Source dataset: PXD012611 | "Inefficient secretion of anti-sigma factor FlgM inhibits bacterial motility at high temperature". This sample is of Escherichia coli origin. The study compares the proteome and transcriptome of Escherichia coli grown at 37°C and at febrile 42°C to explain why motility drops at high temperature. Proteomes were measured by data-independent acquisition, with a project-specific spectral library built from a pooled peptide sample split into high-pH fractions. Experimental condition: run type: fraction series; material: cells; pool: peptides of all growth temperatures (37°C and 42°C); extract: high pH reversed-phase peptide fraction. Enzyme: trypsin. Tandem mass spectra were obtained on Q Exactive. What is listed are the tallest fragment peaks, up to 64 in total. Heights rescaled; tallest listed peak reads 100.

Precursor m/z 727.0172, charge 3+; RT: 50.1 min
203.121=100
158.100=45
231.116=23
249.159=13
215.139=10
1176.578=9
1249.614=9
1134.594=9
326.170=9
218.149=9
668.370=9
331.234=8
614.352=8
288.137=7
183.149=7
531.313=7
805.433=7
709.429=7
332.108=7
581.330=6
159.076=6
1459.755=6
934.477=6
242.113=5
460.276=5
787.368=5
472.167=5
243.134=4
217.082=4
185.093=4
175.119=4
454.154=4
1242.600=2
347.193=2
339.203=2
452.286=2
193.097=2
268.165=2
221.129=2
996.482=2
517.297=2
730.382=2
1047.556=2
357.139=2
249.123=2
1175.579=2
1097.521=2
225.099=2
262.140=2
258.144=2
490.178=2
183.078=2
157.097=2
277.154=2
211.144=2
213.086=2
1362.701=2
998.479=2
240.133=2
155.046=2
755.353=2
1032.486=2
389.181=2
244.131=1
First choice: MVGTTDDPIDSLEHHAEIAK, probability 0.99
Mods: none
Molecular formula: C92H147N25O34S
Calculated monoisotopic mass: 2178.0263 Da
Precursor error: +1.6 ppm
Matched intensity: 64%
Bonds covered: 15 of 19
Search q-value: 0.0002
Source protein: Uronate isomerase (uxaC, Q8XAI7)
Organism: Escherichia coli
Ion assignments: 157.097 is int. VG; 159.076 is int. GT; 183.149 is int. PI-CO; 185.093 is int. DP-CO; 203.121 is a2; 211.144 is int. PI; 213.086 is int. DP; 215.139 is int. LE-CO; 217.082 is int. TD; 218.149 is y2; 231.116 is b2; 240.133 is int. VGT-H2O; 243.134 is int. LE; 258.144 is int. VGT; 288.137 is b3; 326.170 is int. DPI; 331.234 is y3; 332.108 is int. TDD; 389.181 is b4; 460.276 is y4; 531.313 is y5; 668.370 is y6; 730.382 is y13++; 805.433 is y7; 934.477 is y8; 1047.556 is y9; 1134.594 is y10; 1249.614 is y11; 1362.701 is y12; 1459.755 is y13